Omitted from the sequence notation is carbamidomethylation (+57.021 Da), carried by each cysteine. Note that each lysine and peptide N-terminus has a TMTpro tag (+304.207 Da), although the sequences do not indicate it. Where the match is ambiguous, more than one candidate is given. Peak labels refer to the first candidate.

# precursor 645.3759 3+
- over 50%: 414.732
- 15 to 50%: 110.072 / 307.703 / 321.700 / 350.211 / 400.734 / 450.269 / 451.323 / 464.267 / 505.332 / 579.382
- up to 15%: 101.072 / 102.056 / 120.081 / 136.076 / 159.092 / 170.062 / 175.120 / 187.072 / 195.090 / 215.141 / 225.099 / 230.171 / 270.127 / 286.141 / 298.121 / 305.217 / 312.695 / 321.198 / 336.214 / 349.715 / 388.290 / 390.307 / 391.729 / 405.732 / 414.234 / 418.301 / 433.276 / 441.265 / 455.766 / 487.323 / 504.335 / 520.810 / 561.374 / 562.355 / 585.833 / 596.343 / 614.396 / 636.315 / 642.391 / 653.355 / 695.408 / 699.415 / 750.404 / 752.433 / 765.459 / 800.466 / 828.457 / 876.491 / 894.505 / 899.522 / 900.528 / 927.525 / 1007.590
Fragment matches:
Q immonium	101.07
E immonium	102.06
H immonium	110.07
W immonium	159.09
internal GE	187.07
internal HG	195.09
internal SH	225.10
internal GEV	286.14
whole tag	305.22
b3-H2O^2	312.70
b3^2	321.70
b4^2	350.21
a1	390.31
b5-H2O^2	405.73
b5^2	414.73
b1	418.30
y1	451.32
b6^2	464.27
b2-H2O	487.32
b2	505.33
b7^2	520.81
y2-H2O	561.37
y2-NH3	562.36
y2	579.38
a3	614.40
b3	642.39
b4	699.42
y10-NH3^2	750.40
y3	765.46
a5	800.47
b5	828.46
y4-H2O	876.49
y4	894.51
b6	927.53
y5	1007.59
Matches:
#1 ISHGEVLEWQK - 99%
Mods: only the fixed ones
Precursor error: +7.2 ppm
Share of listed intensity explained: 75%
Bond coverage: 10 of 10
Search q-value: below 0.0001
Organism: Mus musculus
Precursor neutral mass: 1933.106 Da
Residues the ladder does not order: none

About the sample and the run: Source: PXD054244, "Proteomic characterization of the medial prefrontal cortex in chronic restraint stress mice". The sample under study is from Mus musculus. Digestion: trypsin. Acquired on Orbitrap Fusion Lumos.